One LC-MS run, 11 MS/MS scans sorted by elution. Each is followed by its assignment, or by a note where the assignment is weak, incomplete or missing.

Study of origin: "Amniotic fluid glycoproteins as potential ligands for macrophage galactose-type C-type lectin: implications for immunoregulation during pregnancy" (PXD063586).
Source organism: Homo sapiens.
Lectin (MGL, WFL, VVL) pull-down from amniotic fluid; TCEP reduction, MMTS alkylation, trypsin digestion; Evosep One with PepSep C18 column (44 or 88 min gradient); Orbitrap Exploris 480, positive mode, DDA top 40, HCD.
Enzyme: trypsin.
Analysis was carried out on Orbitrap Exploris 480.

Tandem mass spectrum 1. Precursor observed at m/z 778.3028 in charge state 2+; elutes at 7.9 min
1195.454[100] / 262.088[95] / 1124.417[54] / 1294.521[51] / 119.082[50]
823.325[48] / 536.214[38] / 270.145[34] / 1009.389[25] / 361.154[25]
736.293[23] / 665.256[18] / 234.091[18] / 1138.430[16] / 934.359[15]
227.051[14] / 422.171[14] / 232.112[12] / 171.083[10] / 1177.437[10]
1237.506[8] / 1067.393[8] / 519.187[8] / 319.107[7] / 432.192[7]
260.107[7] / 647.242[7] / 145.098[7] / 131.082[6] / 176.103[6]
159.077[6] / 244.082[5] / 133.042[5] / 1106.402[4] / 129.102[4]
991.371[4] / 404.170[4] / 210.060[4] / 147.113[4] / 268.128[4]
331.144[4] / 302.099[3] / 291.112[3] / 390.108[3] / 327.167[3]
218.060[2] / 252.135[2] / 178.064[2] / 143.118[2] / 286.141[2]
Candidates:
* TC[+57.0215]VADE[+57.0215]SAENC[+57.0215]DK | 75%
Identified fragments:
y1+	147.113
y3+	422.171
y4+	536.214
y5+	665.256
y6+	736.293
y7+	823.325
y8+	1009.389
y9+	1124.417
y10+	1195.454
y11+	1294.521
b2+	262.088
b3+	361.154
b4+	432.192
y1-H2O+	129.102
y4-NH3+	519.187
y5-H2O+	647.242
y8-H2O+	991.371
y9-H2O+	1106.402
y10-H2O+	1177.437
a2+	234.091
internal-SA-CO	131.082
internal-SA	159.077
internal-C[+57.0215]V-CO	232.112
internal-C[+57.0215]V	260.107
internal-VAD	286.141
internal-DE[+57.0215]	302.099
internal-C[+57.0215]VA	331.144
internal-NC[+57.0215]D	390.108
immonium C(cam)	133.042

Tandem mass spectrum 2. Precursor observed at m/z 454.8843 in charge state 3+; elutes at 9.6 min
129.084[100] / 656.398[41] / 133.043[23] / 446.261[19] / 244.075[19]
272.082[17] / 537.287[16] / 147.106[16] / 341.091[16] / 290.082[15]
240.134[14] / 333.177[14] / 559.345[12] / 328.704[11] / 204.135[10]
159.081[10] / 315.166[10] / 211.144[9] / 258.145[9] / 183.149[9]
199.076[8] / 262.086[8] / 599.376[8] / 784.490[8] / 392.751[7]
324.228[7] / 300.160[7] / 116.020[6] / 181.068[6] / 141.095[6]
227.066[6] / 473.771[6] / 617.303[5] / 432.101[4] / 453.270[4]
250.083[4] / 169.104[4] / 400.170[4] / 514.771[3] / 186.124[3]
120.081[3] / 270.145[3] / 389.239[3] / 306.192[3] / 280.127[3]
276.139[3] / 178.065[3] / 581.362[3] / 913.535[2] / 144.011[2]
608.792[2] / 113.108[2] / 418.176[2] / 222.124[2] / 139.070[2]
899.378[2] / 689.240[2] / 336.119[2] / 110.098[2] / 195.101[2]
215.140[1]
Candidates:
* EC[+57.0215]C[+57.0215]EKPLLEK[+57.0215] | 75%
Identified fragments:
y1+	204.135
y2+	333.177
y3+	446.261
y4+	559.345
y5+	656.398
y5++	328.704
y6+	784.490
y6++	392.751
y7+	913.535
y8++	537.287
y9++	617.303
b2+	290.082
y1-H2O+	186.124
y2-H2O+	315.166
y9-NH3++	608.792
b3-H2O+	432.101
b5-H2O+	689.240
b7-H2O+	899.378
a2+	262.086
internal-PLL	324.228
internal-C[+57.0215]EK	418.176
internal-PLLE	453.270
immonium C(cam)	133.043

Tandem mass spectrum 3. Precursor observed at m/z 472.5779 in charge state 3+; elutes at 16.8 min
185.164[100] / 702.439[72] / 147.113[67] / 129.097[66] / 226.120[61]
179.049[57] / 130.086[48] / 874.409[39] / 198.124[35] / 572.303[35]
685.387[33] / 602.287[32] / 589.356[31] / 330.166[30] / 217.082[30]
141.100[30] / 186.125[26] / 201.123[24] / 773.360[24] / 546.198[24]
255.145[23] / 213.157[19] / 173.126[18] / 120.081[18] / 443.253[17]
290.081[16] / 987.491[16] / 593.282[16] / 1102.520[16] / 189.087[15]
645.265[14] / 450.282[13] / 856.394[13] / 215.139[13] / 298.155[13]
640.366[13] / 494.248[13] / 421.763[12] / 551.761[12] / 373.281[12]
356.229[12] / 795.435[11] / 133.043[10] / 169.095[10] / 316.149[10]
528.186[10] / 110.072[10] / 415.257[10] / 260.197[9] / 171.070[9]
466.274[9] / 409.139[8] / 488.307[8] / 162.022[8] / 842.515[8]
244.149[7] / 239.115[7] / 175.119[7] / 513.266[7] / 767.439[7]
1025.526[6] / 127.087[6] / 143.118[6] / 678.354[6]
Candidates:
* LVTDLTKVHTEC[+57.0215] | 99%
Chemical formula: C60H102N16O21S; Termini: one end was not made by the enzyme
Identified fragments:
y1+	179.049
y3+	409.139
y4+	546.198
y5+	645.265
y6+	773.360
y7+	874.409
y8+	987.491
y8++	494.248
y9+	1102.520
y9++	551.761
y10++	602.287
b2+	213.157
y2-H2O+	290.081
y4-H2O+	528.186
y7-H2O+	856.394
y10-H2O++	593.282
a2+	185.164
internal-VTD	316.149
internal-TDL	330.166
internal-TKVH	466.274
immonium H	110.072
immonium C(cam)	133.043

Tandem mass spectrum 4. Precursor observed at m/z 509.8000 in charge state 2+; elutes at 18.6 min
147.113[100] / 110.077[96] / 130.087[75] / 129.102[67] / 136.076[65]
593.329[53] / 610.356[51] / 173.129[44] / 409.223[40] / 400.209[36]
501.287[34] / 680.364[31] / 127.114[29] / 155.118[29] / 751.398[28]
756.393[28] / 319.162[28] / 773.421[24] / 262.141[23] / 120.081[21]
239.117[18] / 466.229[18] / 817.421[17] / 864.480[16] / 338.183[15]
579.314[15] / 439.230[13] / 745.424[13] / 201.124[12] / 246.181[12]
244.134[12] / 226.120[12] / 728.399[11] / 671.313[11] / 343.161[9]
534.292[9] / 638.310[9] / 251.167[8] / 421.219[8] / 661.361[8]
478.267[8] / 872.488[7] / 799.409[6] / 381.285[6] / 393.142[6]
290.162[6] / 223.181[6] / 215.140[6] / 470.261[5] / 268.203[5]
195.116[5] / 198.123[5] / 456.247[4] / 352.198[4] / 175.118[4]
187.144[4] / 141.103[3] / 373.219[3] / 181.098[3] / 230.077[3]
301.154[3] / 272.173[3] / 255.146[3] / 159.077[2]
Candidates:
* [+26.0157]-KLINDYVK | 90%
Identified fragments:
y1+	147.113
y2+	246.181
y5+	638.310
y6+	751.398
y7+	864.480
b1+	155.118
b2+	268.203
b3+	381.285
b5+	610.356
b6+	773.421
b7+	872.488
y1-H2O+	129.102
y1-NH3+	130.087
b5-NH3+	593.329
b6-NH3+	756.393
a6+	745.424
parent-NH3++	501.287
internal-ND	230.077
internal-IND	343.161
internal-NDY	393.142
internal-LIND	456.247
immonium Y	136.076

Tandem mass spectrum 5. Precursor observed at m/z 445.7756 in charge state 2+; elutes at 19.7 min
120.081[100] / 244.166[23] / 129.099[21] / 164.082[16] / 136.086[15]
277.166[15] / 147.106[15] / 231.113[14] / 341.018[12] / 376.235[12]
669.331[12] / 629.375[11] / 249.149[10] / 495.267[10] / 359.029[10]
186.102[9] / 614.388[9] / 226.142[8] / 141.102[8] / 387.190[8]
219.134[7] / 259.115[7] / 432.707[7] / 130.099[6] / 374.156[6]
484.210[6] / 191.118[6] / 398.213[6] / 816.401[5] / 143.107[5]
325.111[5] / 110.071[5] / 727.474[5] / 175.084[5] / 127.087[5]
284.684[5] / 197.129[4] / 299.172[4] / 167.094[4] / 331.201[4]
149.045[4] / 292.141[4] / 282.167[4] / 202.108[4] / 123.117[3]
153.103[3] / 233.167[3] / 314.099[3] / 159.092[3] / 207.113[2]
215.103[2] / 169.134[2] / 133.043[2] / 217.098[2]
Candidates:
* [+26.0157]-HLVALSPK | 85%
Identified fragments:
y2+	244.166
y3+	331.201
y6+	614.388
y7+	727.474
b1+	164.082
b2+	277.166
b3+	376.235
b6-H2O+	629.375
a1+	136.086
immonium H	110.071

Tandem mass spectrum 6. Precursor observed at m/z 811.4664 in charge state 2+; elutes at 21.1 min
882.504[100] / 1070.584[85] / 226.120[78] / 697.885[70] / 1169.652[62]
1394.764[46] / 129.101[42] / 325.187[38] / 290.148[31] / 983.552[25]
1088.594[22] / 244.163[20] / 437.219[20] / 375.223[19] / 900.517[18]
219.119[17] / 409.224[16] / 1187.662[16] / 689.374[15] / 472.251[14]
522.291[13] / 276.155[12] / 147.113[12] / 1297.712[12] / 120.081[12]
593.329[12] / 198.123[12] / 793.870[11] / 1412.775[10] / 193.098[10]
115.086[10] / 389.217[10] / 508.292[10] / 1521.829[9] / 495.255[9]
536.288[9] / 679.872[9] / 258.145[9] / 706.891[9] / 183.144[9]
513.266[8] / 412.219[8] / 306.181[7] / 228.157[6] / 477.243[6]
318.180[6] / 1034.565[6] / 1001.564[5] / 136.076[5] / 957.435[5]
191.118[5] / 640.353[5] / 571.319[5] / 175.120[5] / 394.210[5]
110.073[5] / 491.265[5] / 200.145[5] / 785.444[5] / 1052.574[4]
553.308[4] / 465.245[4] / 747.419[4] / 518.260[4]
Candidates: unknown

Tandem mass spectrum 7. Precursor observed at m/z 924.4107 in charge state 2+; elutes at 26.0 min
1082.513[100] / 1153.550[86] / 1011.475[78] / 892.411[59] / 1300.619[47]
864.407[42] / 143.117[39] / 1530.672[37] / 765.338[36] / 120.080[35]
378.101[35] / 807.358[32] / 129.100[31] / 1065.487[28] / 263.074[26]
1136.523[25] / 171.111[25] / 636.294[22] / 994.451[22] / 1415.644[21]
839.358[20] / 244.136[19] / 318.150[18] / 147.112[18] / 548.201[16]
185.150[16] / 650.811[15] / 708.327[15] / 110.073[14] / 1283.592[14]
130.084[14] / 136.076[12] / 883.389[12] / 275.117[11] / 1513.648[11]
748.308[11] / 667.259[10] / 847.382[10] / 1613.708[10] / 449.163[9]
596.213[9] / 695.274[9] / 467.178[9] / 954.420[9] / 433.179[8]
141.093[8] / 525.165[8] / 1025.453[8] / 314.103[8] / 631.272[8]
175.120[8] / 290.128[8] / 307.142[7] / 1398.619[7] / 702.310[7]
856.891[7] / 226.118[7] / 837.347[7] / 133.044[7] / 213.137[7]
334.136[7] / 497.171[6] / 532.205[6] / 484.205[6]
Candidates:
* AVMDDFAAFVEK[+57.0215]C[+57.0215]C[+57.0215]K | 30%
* AVMDDFAAFVE[+57.0215]KC[+57.0215]C[+57.0215]K | 10%
Identified fragments (first sequence):
y1+	147.112
y2+	307.142
y3+	467.178
y13++	839.358
b2+	171.111
b5+	532.205
y1-H2O+	129.100
y1-NH3+	130.084
y3-H2O+	449.163
a2+	143.117
immonium F	120.080
immonium C(cam)	133.044

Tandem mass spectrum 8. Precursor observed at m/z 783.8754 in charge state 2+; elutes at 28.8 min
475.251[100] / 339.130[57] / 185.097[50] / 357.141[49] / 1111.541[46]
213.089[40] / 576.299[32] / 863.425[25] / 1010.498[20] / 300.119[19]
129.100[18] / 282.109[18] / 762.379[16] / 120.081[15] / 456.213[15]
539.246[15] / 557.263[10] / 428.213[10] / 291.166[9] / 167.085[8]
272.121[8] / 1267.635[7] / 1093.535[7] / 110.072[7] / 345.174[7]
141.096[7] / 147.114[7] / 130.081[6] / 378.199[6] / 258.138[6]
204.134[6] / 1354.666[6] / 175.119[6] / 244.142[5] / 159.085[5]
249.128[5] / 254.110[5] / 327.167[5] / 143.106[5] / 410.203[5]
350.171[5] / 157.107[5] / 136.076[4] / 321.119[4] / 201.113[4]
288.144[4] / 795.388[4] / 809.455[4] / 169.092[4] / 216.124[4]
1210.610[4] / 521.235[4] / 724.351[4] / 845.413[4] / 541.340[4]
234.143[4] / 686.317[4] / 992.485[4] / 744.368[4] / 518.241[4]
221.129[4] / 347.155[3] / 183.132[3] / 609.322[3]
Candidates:
* [+26.0157]-DASGVTFTWTPSSGK | 90%
Identified fragments:
y1+	147.114
y2+	204.134
y3+	291.166
y4+	378.199
y5+	475.251
y6+	576.299
y7+	762.379
y8+	863.425
y9+	1010.498
y10+	1111.541
y11+	1210.610
y12+	1267.635
y13+	1354.666
b2+	213.089
b3+	300.119
b4+	357.141
b5+	456.213
b6+	557.263
y7-H2O+	744.368
y8-H2O+	845.413
y9-H2O+	992.485
y10-H2O+	1093.535
b3-H2O+	282.109
b4-H2O+	339.130
b6-H2O+	539.246
b7-H2O+	686.317
a3+	272.121
a5+	428.213
internal-SGVT	345.174
internal-TFT	350.171
immonium F	120.081

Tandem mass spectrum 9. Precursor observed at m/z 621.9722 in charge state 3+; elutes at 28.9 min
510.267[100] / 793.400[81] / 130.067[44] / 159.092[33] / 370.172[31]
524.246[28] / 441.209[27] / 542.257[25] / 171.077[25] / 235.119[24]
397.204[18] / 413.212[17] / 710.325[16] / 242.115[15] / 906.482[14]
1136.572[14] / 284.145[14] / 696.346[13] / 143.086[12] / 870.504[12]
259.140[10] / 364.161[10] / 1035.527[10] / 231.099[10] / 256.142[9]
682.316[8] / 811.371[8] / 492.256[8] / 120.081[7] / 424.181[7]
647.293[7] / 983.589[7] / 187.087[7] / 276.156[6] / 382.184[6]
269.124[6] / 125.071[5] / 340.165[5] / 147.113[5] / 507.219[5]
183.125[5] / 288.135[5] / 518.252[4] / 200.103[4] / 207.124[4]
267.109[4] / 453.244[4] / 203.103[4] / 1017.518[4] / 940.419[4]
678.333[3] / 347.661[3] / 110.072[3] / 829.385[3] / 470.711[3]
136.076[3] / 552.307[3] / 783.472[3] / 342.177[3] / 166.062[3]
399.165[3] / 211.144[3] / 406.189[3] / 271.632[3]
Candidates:
* [+26.0157]-SGAQATWTELPWPHEK | 90%
Identified fragments:
y1+	147.113
y2+	276.156
y3+	413.212
y4+	510.267
y5+	696.346
y6+	793.400
y6++	397.204
y7+	906.482
y8+	1035.527
y9+	1136.572
b2+	171.077
b3+	242.115
b4+	370.172
b5+	441.209
b6+	542.257
b8+	829.385
y2-NH3++	130.067
y4-H2O+	492.256
y5-H2O+	678.333
y5-NH3++	340.165
y8-H2O+	1017.518
b5-NH3+	424.181
b6-H2O+	524.246
b7-H2O+	710.325
b8-H2O+	811.371
b9-H2O+	940.419
a4+	342.177
internal-AQ	200.103
internal-TE-CO	203.103
internal-PH-CO	207.124
internal-LP	211.144
internal-TE	231.099
internal-PH	235.119
internal-HE	267.109
internal-TW	288.135
internal-PHE	364.161
internal-PWPH	518.252
internal-PWPHE	647.293
immonium H	110.072
immonium W	159.092

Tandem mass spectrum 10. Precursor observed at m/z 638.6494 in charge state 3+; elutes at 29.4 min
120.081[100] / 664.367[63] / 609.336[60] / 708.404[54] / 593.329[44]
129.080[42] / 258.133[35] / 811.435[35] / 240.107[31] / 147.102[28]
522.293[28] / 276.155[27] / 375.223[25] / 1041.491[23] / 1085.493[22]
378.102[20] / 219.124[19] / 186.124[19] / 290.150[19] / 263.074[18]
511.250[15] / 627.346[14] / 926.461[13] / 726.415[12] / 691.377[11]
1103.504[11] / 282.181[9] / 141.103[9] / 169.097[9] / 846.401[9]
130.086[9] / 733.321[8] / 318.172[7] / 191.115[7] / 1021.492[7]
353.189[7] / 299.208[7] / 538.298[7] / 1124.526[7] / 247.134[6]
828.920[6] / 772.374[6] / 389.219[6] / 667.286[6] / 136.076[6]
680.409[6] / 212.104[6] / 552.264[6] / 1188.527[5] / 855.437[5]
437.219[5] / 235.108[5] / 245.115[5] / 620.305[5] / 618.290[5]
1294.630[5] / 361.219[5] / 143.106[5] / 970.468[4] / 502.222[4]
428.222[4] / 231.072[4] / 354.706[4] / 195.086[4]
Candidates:
* EQLK[+57.0215]AVM[+15.9949]DDFAAFVEK | 75%
Identified fragments:
y2+	276.155
y3+	375.223
y4+	522.293
y5+	593.329
y6+	664.367
y7+	811.435
y8+	926.461
y9+	1041.491
y10+	1188.527
y13++	772.374
y14++	828.920
b5+	627.346
b6+	726.415
b9+	1103.504
y1-NH3+	130.086
y10-CH4SO+	1124.526
y12-CH4SO+	1294.630
b4-H2O+	538.298
b5-H2O+	609.336
b6-H2O+	708.404
b6-H2O++	354.706
b7-H2O+	855.437
b7-H2O++	428.222
b8-H2O+	970.468
b9-H2O+	1085.493
internal-FAA	290.150
internal-LK[+57.0215]	299.208
internal-AAFV	389.219
internal-FAAF	437.219
immonium F	120.081

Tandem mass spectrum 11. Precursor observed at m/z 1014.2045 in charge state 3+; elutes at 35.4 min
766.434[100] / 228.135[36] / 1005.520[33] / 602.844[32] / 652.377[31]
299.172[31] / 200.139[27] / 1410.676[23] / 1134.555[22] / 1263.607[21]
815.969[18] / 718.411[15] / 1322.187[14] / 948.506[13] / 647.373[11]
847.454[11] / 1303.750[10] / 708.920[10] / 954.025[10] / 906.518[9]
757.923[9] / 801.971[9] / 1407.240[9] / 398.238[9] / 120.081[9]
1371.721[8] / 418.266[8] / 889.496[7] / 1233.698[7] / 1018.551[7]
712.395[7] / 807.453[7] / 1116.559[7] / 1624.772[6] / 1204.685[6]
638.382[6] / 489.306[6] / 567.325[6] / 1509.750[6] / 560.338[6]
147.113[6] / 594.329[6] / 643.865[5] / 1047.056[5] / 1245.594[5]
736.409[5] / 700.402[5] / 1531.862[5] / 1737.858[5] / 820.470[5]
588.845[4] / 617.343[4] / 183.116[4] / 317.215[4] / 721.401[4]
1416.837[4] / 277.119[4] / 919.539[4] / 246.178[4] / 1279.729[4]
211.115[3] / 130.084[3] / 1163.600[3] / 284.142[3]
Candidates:
* NLAVSQVVH[+57.0215]KAVLDVFEEGTEASAATAVK | 55%
* NLAVSQVVHK[+57.0215]AVLDVFEEGTEASAATAVK | 20%
Identified fragments (first sequence):
y1+	147.113
y4+	418.266
y5+	489.306
y6+	560.338
y7+	647.373
y8+	718.411
y9+	847.454
y10+	948.506
y11+	1005.520
y12+	1134.555
y13+	1263.607
y14+	1410.676
y15+	1509.750
y16+	1624.772
y17+	1737.858
y25++	1322.187
y26++	1371.721
y27++	1407.240
b2+	228.135
b3+	299.172
b4+	398.238
b7+	712.395
b10++	567.325
b11+	1204.685
b11++	602.844
b12+	1303.750
b12++	652.377
b13+	1416.837
b13++	708.920
b14+	1531.862
b14++	766.434
b15++	815.969
b16++	889.496
b17++	954.025
b18++	1018.551
b19++	1047.056
y1-NH3+	130.084
y8-H2O+	700.402
y12-H2O+	1116.559
y13-H2O+	1245.594
b11-NH3++	594.329
b12-NH3++	643.865
b14-NH3++	757.923
b15-NH3++	807.453
a2+	200.139
internal-FE	277.119
immonium F	120.081